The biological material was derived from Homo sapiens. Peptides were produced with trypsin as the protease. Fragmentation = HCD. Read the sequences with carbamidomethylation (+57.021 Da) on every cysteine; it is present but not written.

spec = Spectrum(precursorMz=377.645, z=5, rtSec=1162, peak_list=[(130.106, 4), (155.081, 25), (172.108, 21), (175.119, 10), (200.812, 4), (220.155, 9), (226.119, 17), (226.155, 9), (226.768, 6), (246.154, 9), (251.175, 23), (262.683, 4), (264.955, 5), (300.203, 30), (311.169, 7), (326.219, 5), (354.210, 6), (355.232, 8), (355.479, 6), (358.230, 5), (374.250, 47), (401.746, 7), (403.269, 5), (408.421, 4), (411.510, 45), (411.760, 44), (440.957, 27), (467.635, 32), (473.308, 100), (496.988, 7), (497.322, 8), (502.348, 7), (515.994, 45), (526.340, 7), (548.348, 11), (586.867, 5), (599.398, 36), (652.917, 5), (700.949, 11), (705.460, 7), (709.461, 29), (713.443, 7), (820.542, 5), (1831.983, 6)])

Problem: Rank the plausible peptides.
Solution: LKPGAPLRPKLNPKKAR (prob. 0.99)

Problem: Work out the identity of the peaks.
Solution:
- 175.119: y1 +R
- 246.154: y2 +A
- 374.250: y3 +K
- 502.348: y4 +K
- 599.398: y5 +P
- 300.203: y5(2+)
- 713.443: y6 +N
- 526.340: y9(2+) +PKL
- 440.957: y11(3+) +LR
- 709.461: y12(2+) +P
- 473.308: y12(3+)
- 496.988: y13(3+) +A
- 515.994: y14(3+) +G
- 548.348: y15(3+) +P
- 700.949: y12-17(2+)
- 155.081: internal PG
- 226.119: internal PGA
- 226.155: internal KP
- 497.322: y13(3+) 13C